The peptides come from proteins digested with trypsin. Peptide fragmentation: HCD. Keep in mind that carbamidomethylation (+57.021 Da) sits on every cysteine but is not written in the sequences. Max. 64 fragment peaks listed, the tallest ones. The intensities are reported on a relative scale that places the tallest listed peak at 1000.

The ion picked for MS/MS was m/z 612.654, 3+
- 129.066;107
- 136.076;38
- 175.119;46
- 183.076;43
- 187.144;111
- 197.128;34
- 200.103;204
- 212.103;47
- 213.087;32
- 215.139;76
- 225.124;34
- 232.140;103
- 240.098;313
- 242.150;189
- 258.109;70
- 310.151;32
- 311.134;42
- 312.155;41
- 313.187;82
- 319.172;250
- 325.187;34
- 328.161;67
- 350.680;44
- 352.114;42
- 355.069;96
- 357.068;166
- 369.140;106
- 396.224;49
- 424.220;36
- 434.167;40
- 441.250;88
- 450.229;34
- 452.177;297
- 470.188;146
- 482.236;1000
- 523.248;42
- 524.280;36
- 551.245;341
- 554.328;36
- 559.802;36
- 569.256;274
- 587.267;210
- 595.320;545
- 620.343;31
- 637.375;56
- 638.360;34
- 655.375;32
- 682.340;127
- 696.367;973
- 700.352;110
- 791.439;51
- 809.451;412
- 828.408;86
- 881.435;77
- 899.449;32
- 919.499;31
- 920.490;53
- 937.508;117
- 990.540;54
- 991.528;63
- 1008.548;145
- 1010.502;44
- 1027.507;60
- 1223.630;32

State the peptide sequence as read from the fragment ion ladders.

Precursor m/z 612.654, charge 3+, neutral mass 1834.940 Da.

y series, read from the C-terminus, beginning at water plus a proton (19.018):
y1 175.119: +156.101 = R
y2 232.140: +57.021 = G
y3 319.172: +87.032 = S
y4 482.236: +163.064 = Y
y5 595.320: +113.084 = L/I
y6 696.367: +101.047 = T
y7 809.451: +113.084 = L/I
y8 937.508: +128.057 = Q
y9 1008.548: +71.040 = A
What remains between the final y ion and the whole peptide (MH+)? 827.40 = residues not identified by this step

The b series is read from the N-terminus and starts from a proton (1.007):
b2 258.109: +257.102 = a gap, perhaps A + W, or C(+57.02) + P, or E + Q
b? 587.267: +329.158 = residues not identified by this step
b? 700.352: +113.085 = L/I
b? 828.408: +128.056 = Q
b? 899.449: +71.041 = A
b? 1027.507: +128.058 = Q

Combined: [gap 257.102][gap 329.158]LQAQLTLYSGR. These steps give only the mass of each gap. L = Leu or Ile.

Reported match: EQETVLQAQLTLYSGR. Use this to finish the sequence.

EQ accounts for the 257.102 gap (calc. 257.101).
ETV accounts for the 329.158 gap (calc. 329.159).
Whole peptide: calculated 1834.942 Da, measured 1834.940.

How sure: 0.99
Peak identities: 175.119 is y1, 232.140 is y2, 319.172 is y3, 482.236 is y4, 595.320 is y5, 696.367 is y6, 809.451 is y7, 937.508 is y8, 1008.548 is y9, 258.109 is b2, 587.267 is b5, 700.352 is b6, 828.408 is b7, 899.449 is b8, 1027.507 is b9, 791.439 is y7-18, 396.224 is y7-18^2+, 919.499 is y8-18, 920.490 is y8-17, 990.540 is y9-18, 991.528 is y9-17, 559.802 is y10-18^2+, 240.098 is b2-18, 369.140 is b3-18, 470.188 is b4-18, 569.256 is b5-18, 682.340 is b6-18, 881.435 is b8-18, 1223.630 is b11-18, 187.144 is internal LT-28, 197.128 is internal LT-18, 200.103 is internal QA, 215.139 is internal LT, 242.150 is internal LQ, 313.187 is internal LQA, 328.161 is internal QAQ, 136.076 is imm(Y)